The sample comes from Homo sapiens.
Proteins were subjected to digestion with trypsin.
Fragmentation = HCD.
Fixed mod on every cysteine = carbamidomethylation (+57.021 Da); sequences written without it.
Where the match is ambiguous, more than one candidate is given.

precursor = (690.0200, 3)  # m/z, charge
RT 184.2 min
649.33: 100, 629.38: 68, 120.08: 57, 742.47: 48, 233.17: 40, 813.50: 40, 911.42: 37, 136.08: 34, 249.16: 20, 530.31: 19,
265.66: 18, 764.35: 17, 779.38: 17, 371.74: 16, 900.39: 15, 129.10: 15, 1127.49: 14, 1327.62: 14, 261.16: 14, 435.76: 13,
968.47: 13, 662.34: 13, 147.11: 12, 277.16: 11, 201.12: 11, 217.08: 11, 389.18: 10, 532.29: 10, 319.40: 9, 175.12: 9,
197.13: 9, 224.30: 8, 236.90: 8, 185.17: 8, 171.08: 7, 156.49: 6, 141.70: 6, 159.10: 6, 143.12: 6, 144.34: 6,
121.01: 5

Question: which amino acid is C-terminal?
Lysine, i.e. K.

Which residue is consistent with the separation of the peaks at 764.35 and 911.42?
They sit 147.07 apart, and that matches phenylalanine (F) (residue mass 147.07).

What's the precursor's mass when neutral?
Computed: 2067.038 Da. Method: (m/z − 1.00728) × 3.

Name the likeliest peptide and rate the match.
RLIM(+15.99)VLAGASEFDPQYNK, probability 0.99

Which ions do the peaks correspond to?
{"y1": 147.11, "y2": 261.16, "y5": 649.33, "y6": 764.35, "y7": 911.42, "y9": 1127.49, "b4": 530.31, "b4++": 265.66, "b5": 629.38, "b6": 742.47, "b6++": 371.74, "b7": 813.50, "b8++": 435.76, "y1-H2O": 129.10, "int(SE)": 217.08, "int(PQY)": 389.18, "imm(F)": 120.08, "imm(Y)": 136.08}

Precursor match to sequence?
The calculated m/z equals 690.0226; accordingly, the error equals -3.7 ppm.

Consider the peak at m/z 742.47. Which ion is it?
m/z 742.47 is identified as b6, representing the first 6 residues (RLIMVL), charge 1+.

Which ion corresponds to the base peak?
m/z 649.33 corresponds to y5, i.e. the last 5 residues (PQYNK), charge 1+.

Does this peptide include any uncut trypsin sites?
The count is 1, after R1.